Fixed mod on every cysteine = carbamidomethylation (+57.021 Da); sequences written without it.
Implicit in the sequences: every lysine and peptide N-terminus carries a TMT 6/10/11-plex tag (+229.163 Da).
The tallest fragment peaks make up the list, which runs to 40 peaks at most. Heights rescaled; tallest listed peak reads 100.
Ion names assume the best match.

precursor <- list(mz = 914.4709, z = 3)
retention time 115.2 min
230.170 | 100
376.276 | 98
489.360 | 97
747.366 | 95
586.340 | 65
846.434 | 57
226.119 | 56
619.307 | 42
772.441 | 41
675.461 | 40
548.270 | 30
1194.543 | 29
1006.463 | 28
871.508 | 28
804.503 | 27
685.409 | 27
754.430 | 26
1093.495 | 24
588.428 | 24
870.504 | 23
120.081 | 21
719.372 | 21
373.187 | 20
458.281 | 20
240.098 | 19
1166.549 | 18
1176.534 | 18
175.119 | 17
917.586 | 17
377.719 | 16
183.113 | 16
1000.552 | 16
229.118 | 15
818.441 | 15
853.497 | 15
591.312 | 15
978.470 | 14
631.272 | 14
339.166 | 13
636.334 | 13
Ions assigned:
376.28: y(1) +K
489.36: y(2) +L
588.43: y(3) +V
675.46: y(4) +S
804.50: y(5) +E
917.59: y(6) +L
548.27: b(3) +GTC
619.31: b(4) +A
747.37: b(5) +Q
846.43: b(6) +V
1006.46: b(7) +C
1093.50: b(8) +S
1194.54: b(9) +T
1176.53: b(9)-H2O
591.31: a(4)
719.37: a(5)
818.44: a(6)
978.47: a(7)
1166.55: a(9)
226.12: int PQ
373.19: int PQF
631.27: int PQFEE
120.08: imm(F)
230.17: cleaved tag
Top candidate: GTCAQVCSTPQFEELESVLK - 99%
Backbone bonds with an ion: 13 of 19
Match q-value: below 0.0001
Precursor neutral mass: 2740.391 Da
Probable second peptide in the scan: DLQVSVESQQVQQVEVEATVKPELTAALR (4+), giving y(1) 175.12, b(2) 458.28, b(3) 586.34, b(4) 685.41, b(5) 772.44, y(8) 870.50, b(6) 871.51, b(7) 1000.55

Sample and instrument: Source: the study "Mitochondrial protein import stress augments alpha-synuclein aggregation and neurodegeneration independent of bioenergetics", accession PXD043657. Sample origin: Mus musculus. Enzyme used for proteolysis: trypsin. The instrument was Orbitrap Fusion Lumos.